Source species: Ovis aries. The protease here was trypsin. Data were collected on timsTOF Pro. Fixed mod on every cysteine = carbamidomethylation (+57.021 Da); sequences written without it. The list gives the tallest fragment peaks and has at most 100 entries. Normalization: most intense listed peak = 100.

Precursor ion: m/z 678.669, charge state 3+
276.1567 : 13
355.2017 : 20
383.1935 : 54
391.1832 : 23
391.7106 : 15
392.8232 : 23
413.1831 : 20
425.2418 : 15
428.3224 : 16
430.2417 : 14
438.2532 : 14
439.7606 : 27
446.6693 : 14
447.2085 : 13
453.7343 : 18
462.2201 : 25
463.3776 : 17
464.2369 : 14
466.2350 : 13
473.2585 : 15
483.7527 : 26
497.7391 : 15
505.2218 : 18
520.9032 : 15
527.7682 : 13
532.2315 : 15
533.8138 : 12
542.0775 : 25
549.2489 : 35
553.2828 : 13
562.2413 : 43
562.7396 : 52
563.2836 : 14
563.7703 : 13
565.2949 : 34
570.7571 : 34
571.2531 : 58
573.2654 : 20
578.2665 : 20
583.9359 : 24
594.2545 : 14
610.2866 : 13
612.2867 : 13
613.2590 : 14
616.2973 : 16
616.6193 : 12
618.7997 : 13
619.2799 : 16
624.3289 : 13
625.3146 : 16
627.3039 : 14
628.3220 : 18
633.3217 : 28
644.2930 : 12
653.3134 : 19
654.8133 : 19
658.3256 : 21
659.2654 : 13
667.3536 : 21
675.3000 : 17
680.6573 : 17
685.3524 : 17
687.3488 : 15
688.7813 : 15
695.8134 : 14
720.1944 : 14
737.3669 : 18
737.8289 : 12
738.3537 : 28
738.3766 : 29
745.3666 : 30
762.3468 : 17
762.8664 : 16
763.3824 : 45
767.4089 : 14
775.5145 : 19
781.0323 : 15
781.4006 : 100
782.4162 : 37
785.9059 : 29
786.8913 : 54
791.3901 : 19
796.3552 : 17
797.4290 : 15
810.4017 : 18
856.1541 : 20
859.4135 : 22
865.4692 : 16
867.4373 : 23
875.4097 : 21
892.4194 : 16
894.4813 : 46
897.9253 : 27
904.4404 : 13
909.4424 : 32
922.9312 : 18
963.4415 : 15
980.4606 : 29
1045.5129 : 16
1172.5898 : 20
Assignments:
- 276.1567: y2
- 391.1832: y3
- 462.2201: y4
- 527.7682: b9^2+
- 562.2413: y9-NH3^2+
- 562.7396: y9-NH3^2+ 13C
- 563.2836: b10^2+
- 570.7571: y9^2+
- 616.2973: y5-NH3
- 618.7997: b11-H2O^2+
- 627.3039: y10^2+
- 633.3217: y5
- 653.3134: int(PEPDTL)
- 781.4006: b7
- 786.8913: b13^2+
- 892.4194: y7-NH3
- 894.4813: b8
- 909.4424: y7
- 963.4415: y8-NH3
- 980.4606: y8
Top hit: LKPEPDTLCAEFK(+43.01)ADEK
Conf.: 90%
Also possible: nothing close
Mods: carbamylation on K13 | Calculated mass: 2032.9776 Da | Bonds covered: 8 of 16 | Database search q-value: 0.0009 | Order not fixed by the main ion series: L1-T7, E11-F12, E16-K17